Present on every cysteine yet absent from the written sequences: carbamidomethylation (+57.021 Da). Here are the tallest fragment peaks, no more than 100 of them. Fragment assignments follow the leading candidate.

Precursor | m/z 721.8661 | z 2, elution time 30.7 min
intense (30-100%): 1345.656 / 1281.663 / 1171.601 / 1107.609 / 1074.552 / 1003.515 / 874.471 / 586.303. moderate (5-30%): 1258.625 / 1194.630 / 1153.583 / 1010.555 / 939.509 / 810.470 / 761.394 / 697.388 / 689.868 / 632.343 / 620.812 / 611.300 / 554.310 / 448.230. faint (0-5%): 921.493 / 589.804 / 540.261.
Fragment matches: 632.343 is y6, 761.394 is y7, 874.471 is y8, 1003.515 is y9, 1074.552 is y10, 1171.601 is y11, 586.303 is y11++, 1258.625 is y12, 1345.656 is y13, 1153.583 is y11-H2O, 620.812 is y12-H2O++
Putative peptide: PSSPAELESLMGPK (prob. 0.80); PSSPAELEALM(+15.99)GPK (prob. 0.05)
The evidence is split between these peptides.
Neutral mass: 1441.718 Da

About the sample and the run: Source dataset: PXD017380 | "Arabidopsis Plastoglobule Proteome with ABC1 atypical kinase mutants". Species: Arabidopsis thaliana. Recorded for this sample: strain: Col-0; time: 2.5 weeks growth; medium: soil, 16 hour photoperiod. enzyme=trypsin. Which instrument? Q Exactive.